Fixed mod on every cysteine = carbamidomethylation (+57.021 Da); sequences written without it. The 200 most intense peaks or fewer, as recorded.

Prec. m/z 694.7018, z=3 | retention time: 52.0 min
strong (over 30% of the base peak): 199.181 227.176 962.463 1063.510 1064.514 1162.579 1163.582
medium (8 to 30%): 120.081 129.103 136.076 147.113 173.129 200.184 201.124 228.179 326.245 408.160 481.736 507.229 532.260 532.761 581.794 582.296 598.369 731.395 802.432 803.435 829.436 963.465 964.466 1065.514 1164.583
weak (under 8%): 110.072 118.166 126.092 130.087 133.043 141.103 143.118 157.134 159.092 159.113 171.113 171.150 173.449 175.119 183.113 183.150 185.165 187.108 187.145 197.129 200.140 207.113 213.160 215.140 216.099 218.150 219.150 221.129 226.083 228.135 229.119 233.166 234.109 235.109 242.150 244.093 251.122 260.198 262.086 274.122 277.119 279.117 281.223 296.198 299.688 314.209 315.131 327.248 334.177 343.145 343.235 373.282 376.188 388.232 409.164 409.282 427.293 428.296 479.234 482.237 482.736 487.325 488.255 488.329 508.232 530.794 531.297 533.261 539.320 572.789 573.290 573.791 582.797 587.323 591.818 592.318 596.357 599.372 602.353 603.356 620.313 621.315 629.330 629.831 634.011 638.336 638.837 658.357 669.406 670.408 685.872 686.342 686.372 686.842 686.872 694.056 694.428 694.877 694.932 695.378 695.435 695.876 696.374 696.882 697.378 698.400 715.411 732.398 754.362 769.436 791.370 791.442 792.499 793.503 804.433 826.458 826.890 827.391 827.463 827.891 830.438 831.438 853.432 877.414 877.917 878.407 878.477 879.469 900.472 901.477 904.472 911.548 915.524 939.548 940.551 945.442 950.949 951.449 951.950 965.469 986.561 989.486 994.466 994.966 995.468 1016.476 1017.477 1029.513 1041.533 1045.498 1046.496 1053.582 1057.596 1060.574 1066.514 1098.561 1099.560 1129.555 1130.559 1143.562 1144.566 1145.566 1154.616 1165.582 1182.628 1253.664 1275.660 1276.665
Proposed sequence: IREWIAGINEACAPIVNR - strong, 90%
Mods: only the fixed ones; Residues whose order the peaks leave open: I1-I5, P14-I15, V16-N17
Labelled peaks:
y(1): 175.119
y(3): 388.232
y(5): 598.369
y(5)++: 299.688
y(6): 669.406
y(7): 829.436
y(8): 900.472
y(9): 1029.513
y(10): 1143.562
b(5): 698.400
b(6): 769.436
b(7): 826.458
b(8): 939.548
b(9): 1053.582
b(10): 1182.628
b(10)++: 591.818
b(11): 1253.664
y(11)-NH3++: 620.313
a(5): 670.408
a(8): 911.548
imm(C(cam)): 133.043
imm(W): 159.092
b(10)++ M+1: 592.318
y(5) M+1: 599.372
b(7) M+1: 827.463
y(7) M+1: 830.438
y(7) M+2: 831.438
y(8) M+1: 901.477
b(8) M+1: 940.551
Likely also present: LLVTCAEDNLLK (2+, m/z 694.88): y(1) 147.113, b(2) 227.176, y(2) 260.198, b(3) 326.245, y(3) 373.282, b(4) 427.293, y(4) 487.325, b(5) 587.323, y(5) 602.353, b(6) 658.357, y(6) 731.395, y(7) 802.432, y(8) 962.463, b(9) 1016.476, y(9) 1063.510, b(10) 1129.555, y(10) 1162.579, y(11) 1275.660

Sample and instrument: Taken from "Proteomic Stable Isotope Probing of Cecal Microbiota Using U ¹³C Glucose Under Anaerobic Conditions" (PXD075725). The sample: organism: mouse cecal microbiota; treatment: 100% U-13C glucose labelling; medium: deoxygenated M9 medium with 0.3 g/L sodium thioglycolate; setting: anaerobic incubation. enzyme=trypsin. MS2 spectra: HCD, acquired on Orbitrap Fusion Lumos.